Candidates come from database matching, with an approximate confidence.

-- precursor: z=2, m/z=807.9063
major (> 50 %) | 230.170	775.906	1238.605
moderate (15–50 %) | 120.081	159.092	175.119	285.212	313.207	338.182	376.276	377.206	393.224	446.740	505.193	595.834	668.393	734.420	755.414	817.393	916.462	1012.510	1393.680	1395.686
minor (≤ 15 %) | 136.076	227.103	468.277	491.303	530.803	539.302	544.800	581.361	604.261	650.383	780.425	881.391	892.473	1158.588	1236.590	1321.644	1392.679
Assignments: 175.119 = y1+, 393.224 = y3+, 734.420 = y6+, 1012.510 = y8+, 1238.605 = y10+, 377.206 = b1+, 881.391 = b5+, 539.302 = b3-CH4SO+, 817.393 = b5-CH4SO+, 916.462 = b6-CH4SO+, 1158.588 = b8-CH4SO+, 775.906 = precursor-CH4SO++, 505.193 = PEYD internal, 604.261 = PEYDV internal, 120.081 = Imm-F, 136.076 = Imm-Y, 230.170 = cleaved tag
Putative IDs: {"[+229.1629]-M[+15.9949]PEYDVIEFAR": "firm"}
Chemical formula: C70[13C]4H112N15[15N]O22S
Intensity explained: 57%
Bonds covered: 5 of 10
Species: Drosophila melanogaster
Precursor neutral mass: 1613.798 Da
Residues the ladder does not order: P2-E3, Y4-D5, V6-E8, F9-A10

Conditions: The origin of the sample is Drosophila melanogaster. Experimental condition: run type: fraction series; strain: w1118; material: thorax (skeletal muscle), male; mixed conditions: age 1 week and 8 weeks; fraction: 15. Digestion was done with trypsin. Instrument: Orbitrap Fusion (fragmentation by HCD).